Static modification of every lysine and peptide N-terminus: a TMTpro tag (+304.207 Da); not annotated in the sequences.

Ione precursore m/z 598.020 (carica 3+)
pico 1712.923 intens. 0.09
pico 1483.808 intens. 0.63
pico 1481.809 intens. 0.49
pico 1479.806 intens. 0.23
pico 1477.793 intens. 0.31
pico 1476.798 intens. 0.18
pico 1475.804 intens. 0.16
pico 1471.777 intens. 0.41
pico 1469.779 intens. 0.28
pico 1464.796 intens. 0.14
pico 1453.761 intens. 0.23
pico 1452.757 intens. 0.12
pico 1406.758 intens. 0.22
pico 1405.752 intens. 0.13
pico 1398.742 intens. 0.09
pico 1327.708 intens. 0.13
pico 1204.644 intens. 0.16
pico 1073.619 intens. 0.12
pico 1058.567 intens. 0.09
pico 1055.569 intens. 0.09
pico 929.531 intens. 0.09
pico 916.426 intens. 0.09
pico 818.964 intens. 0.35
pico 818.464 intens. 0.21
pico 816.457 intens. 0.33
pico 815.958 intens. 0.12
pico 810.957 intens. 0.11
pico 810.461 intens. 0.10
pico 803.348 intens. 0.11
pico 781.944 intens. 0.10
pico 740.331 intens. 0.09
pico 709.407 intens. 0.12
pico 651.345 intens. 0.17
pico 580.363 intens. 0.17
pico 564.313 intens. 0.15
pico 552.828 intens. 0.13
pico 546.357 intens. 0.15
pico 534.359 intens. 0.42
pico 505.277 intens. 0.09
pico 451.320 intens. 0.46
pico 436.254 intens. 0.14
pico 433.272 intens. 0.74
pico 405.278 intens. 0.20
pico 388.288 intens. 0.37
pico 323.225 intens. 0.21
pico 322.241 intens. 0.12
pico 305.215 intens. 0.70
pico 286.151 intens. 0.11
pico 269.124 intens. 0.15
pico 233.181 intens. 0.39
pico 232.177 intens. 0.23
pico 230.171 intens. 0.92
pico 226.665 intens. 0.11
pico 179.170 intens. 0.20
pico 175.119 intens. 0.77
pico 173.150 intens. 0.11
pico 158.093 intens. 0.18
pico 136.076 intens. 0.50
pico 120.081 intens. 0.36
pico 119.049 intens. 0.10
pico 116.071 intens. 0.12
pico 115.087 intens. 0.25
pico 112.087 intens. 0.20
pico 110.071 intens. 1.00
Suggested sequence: QMSKEEK - 90%
Modifications: only the fixed ones; Elemental formula: C59[13C]21H137N13[15N]6O23S; Calculated monoisotopic mass: 1791.0382 Da; Cleavages seen: 6 of 6; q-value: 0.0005; Protein: DNA topoisomerase 1 (TOP1, P11387); Position in protein: 318-324; Measured neutral mass: 1791.038 Da; Order not shown by the fragments: none
Annotated peaks:
- 305.215: whole tag
- 405.278: a1
- 433.272: b1
- 451.320: y1
- 564.313: b2
- 580.363: y2
- 651.345: b3
- 709.407: y3

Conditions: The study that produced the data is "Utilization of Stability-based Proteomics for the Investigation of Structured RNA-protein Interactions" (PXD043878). Organism: Homo sapiens. Sample conditions: strain: LNCaP; material: nuclear lysate. Cleavage enzyme: trypsin. For these measurements the instrument was Orbitrap Exploris 480 and fragmentation was done by HCD.